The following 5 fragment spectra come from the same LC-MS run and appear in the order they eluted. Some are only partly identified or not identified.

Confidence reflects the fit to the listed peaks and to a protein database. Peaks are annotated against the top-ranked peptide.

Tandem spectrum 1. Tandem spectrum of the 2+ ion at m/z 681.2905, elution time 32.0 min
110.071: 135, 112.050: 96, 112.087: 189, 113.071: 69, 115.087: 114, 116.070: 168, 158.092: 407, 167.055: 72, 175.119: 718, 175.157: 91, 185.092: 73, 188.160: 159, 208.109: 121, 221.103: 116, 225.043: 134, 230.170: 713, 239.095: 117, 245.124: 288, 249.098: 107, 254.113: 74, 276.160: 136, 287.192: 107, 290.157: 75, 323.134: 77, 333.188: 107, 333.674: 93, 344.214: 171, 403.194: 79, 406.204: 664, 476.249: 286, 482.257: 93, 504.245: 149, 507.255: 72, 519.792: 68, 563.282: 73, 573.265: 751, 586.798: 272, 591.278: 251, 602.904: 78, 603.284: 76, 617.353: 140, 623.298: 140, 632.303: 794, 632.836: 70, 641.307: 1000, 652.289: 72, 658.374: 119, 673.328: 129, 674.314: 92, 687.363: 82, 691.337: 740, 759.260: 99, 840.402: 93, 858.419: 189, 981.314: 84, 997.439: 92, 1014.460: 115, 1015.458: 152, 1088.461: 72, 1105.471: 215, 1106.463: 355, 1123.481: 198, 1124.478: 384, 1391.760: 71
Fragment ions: 175.119 [y1] | 333.188 [y3] | 507.255 [y5] | 691.337 [y7] | 287.192 [b1] | 344.214 [b2] | 504.245 [b3] | 158.092 [y1-NH3] | 245.124 [y2-NH3] | 403.194 [y4-NH3] | 673.328 [y7-H2O] | 674.314 [y7-NH3] | 573.265 [b4-H3PO4] | 476.249 [a3] | 632.303 [precursor-H3PO4++] | 112.087 [R-NH3 immonium] | 230.170 [tag ion]
Best match: [+229.1629]-GGC[+57.0215]S[+79.9663]PSSSASR
Assignment confidence: probable, 90%
Next best: none in contention
Formula: C46[13C]4H86N16[15N]O23PS | Calculated monoisotopic mass: 1360.5645 Da | Protein: Gap junction beta-3 protein (GJB3, O75712)

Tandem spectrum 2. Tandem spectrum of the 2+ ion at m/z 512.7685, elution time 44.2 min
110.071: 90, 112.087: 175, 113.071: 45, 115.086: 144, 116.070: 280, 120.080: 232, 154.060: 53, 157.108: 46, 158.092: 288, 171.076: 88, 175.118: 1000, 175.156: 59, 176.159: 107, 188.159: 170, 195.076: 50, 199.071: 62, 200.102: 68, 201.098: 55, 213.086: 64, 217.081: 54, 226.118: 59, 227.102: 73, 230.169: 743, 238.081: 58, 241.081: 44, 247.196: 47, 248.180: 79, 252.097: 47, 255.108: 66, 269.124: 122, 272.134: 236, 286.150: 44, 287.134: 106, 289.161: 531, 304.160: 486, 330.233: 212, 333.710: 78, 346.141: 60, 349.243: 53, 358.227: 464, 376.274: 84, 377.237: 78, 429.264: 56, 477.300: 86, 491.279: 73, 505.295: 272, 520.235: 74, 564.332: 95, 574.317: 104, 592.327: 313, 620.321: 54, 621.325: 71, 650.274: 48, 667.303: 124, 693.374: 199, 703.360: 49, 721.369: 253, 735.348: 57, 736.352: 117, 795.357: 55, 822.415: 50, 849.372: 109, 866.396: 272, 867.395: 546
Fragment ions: 175.118 [y1] | 304.160 [y2] | 520.235 [y4] | 667.303 [y5] | 358.227 [b2] | 505.295 [b3] | 721.369 [b5] | 157.108 [y1-H2O] | 158.092 [y1-NH3] | 286.150 [y2-H2O] | 287.134 [y2-NH3] | 650.274 [y5-NH3] | 703.360 [b5-H2O] | 330.233 [a2] | 477.300 [a3] | 693.374 [a5] | 112.087 [R-NH3 immonium] | 120.080 [F immonium] | 230.169 [tag ion]
Best match: [+229.1629]-AGFESER
Assignment confidence: outside chance, 30%
Next best: [+229.1629]-AGFSEER - outside chance, 10%
The peaks leave doubt about the order of one residue pair.

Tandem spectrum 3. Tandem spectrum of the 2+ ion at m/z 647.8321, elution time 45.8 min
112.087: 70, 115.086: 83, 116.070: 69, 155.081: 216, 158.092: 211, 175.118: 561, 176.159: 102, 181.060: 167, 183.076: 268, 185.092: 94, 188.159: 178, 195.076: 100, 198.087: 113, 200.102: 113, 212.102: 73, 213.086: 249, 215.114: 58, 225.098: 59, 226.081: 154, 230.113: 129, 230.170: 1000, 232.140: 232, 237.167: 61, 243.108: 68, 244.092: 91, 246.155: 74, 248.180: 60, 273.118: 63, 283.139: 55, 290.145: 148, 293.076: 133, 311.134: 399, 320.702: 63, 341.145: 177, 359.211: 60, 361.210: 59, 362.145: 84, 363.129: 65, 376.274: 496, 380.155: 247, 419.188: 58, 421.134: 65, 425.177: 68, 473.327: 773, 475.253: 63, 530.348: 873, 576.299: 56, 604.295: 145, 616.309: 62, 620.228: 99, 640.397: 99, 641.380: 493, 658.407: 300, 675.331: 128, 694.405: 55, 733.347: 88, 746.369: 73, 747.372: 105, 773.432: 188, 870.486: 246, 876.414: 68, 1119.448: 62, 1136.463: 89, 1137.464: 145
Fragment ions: -
Best match: no peptide assigned

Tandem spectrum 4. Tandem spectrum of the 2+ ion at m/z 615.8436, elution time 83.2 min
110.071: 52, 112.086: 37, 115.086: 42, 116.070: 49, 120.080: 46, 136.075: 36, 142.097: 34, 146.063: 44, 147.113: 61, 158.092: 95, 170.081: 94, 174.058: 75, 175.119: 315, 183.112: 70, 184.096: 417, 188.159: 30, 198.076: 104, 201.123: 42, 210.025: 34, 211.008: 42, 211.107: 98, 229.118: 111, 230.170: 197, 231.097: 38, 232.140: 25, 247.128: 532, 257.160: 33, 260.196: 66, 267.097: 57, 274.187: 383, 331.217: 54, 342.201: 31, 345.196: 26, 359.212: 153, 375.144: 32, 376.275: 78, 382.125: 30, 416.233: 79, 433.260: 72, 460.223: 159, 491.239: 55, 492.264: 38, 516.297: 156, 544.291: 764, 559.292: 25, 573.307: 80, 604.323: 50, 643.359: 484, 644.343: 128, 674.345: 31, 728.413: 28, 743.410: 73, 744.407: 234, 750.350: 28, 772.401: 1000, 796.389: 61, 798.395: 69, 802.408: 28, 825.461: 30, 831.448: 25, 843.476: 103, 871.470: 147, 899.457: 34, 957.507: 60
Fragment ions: -
Best match: unknown

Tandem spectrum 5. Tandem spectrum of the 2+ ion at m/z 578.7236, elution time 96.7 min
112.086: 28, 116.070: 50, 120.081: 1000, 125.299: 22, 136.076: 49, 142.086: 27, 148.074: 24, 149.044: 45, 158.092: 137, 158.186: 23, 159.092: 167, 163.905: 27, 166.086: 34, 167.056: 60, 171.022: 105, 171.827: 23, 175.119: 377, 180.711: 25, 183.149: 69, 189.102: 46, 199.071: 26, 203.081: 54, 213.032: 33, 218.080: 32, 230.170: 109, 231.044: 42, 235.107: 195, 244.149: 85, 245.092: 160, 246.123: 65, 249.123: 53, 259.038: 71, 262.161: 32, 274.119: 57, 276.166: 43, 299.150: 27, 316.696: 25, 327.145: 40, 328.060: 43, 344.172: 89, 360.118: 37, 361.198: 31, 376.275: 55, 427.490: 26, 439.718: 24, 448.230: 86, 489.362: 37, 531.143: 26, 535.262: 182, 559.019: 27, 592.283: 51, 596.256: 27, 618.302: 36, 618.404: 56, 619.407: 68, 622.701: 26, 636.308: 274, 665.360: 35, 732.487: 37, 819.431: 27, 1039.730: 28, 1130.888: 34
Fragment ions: -
Best match: unidentified

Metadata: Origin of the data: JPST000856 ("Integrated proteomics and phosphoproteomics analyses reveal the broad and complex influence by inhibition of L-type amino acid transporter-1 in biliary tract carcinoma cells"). The sample analysed here came from Homo sapiens. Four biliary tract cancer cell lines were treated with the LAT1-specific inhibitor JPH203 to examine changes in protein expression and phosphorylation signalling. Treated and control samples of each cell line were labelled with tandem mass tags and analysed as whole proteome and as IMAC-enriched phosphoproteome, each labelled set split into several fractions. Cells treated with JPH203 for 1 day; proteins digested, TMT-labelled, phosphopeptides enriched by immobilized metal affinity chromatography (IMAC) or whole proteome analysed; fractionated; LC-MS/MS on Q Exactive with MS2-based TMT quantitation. Sample conditions: strain: KKU-213; material: biliary tract cancer cells; extract: whole proteome. Proteins were proteolysed with trypsin. Analysis was carried out on Q Exactive.